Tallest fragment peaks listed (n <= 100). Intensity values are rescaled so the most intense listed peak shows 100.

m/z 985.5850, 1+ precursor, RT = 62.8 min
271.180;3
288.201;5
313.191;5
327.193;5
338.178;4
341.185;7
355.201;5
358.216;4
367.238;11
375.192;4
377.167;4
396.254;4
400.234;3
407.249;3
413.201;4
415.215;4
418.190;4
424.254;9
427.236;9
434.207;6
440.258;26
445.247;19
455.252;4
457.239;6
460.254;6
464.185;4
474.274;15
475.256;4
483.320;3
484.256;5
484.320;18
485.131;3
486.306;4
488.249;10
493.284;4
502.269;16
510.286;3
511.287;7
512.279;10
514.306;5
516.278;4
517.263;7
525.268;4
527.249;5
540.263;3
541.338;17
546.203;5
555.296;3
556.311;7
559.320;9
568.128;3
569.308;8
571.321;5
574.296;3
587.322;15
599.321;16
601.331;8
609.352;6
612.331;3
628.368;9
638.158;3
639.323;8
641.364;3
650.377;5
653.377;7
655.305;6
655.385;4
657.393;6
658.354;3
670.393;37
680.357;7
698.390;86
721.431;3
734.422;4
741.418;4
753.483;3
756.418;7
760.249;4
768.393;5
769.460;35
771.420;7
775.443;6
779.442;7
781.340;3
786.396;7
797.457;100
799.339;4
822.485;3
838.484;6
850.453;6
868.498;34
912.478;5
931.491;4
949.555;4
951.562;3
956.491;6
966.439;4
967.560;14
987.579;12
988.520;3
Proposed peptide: PLFSGPVVAV (prob. 0.99)
PTMs: none
Precursor mass error: +13.5 ppm
Explained intensity: 52%
Backbone bonds with an ion: 8 of 9
Measured neutral mass: 984.578 Da
Order not fixed by the main ion series: P1-L2
Ion assignments: 484.32 is y5, 541.34 is y6, 628.37 is y7, 775.44 is y8, 358.22 is b3, 445.25 is b4, 502.27 is b5, 599.32 is b6, 698.39 is b7, 797.46 is b8, 868.50 is b9, 484.26 is b5-H2O, 779.44 is b8-H2O, 474.27 is a5, 571.32 is a6, 670.39 is a7, 769.46 is a8, 967.56 is precursor-H2O, 341.19 is int SGPV, 367.24 is int PVVA

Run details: The sample was prepared from Homo sapiens. Sample details: material: pancreatic islets; clinical group: non-diabetic donor; treatment: none (untreated); extract: HLA class I-bound peptides (W6/32 immunoprecipitation). Prep note: protease digestion skipped. Spectra were acquired on timsTOF SCP.